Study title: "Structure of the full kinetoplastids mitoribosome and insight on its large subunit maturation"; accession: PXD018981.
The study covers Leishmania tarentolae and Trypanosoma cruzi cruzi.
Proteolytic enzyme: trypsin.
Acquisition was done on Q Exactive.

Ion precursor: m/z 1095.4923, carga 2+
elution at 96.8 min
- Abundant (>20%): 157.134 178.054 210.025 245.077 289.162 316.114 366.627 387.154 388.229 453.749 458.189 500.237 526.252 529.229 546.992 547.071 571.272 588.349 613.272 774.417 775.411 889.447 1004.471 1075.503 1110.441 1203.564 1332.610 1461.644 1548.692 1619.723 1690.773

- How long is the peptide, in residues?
  A total of 23 residues.

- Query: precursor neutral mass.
  2188.970 Da, which is the difference m/z − 1.00728 multiplied by 2.

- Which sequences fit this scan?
  ALDEAAASEEGAADDADTVVGGR
P(correct): 99%

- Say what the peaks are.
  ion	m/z
y3	289.162
y4	388.229
y6	588.349
y8	774.417
y9	889.447
y10	1004.471
y11	1075.503
y13	1203.564
y14	1332.610
y15	1461.644
y16	1548.692
y17	1619.723
y18	1690.773
b5	500.237
b6	571.272
a2	157.134
int(DE)	245.077
int(DEA)	316.114
int(DEAA)	387.154

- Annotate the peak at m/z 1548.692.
  For m/z 1548.692, the assignment is y16: the last 16 residues (SEEGAADDADTVVGGR), charge 1+.

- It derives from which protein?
  Metallo-beta-lactamase family protein-like protein (LtaPh_2308000, A0A640KI35, Leishmania tarentolae), residues 212 to 234.

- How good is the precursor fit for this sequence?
  The calculated m/z is 1095.4933, so the error is -0.9 ppm.

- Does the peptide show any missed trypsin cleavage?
  No.